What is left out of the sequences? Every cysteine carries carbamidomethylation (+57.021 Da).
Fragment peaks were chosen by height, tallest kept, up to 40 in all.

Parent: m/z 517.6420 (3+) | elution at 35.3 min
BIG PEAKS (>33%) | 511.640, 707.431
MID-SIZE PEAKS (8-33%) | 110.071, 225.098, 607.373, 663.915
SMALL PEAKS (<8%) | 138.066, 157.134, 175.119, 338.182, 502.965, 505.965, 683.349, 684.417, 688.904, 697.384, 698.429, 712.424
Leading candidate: HSLGLQTLGLTVRR (prob. 0.90)
Modifications: none
Chemical formula: C67H119N23O19
Intensity explained: 94%
Backbone bonds with an ion: 4 of 13
Residues whose order the peaks leave open: G4-R13
Peak labels: {"prec-H2O+++": 511.640, "y13++": 707.431, "y12++": 663.915, "imm(H)": 110.071, "b2": 225.098, "y11++": 607.373, "b13++": 688.904, "y1": 175.119, "y13-H2O++": 698.429, "y6-NH3": 684.417, "b3": 338.182}

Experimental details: Note that fragmentation was by HCD. The peptides are synthetic standards.